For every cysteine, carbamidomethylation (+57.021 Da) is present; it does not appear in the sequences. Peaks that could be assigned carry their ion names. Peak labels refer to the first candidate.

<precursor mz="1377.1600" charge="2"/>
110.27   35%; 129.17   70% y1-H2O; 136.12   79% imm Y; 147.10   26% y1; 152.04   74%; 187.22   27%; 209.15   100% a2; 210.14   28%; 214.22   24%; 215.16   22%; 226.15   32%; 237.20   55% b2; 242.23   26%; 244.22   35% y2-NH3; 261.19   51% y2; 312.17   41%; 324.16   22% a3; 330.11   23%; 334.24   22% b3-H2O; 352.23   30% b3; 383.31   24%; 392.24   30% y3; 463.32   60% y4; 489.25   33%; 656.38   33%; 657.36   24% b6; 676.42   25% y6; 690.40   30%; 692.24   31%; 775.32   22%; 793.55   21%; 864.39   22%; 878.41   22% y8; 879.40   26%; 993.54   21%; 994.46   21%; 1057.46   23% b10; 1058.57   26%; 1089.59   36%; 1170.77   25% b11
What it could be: {"HVN[Deamidated]GTM[Oxidation]SLAELSAAALQYSDNVAMNK via the M+1 peak": "90%"}
PTMs: deamidation on N3 and oxidation on M6 | Formula: C115H186N32O42S2 | Monoisotopic mass: 2751.2844 Da | Backbone bonds with an ion: 11 of 25 | Residues whose order the peaks leave open: H1-V2, G4-M6, S7-E10, S12-Y18, S19-D20, N21-V22

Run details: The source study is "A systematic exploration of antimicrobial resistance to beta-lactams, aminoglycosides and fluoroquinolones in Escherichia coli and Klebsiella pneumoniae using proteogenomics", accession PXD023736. Origin (species): Escherichia coli. Cleaved with trypsin. Tandem mass spectra were obtained on Orbitrap Fusion Lumos by means of HCD fragmentation. Expect fragment mass errors of up to 0.5 m/z.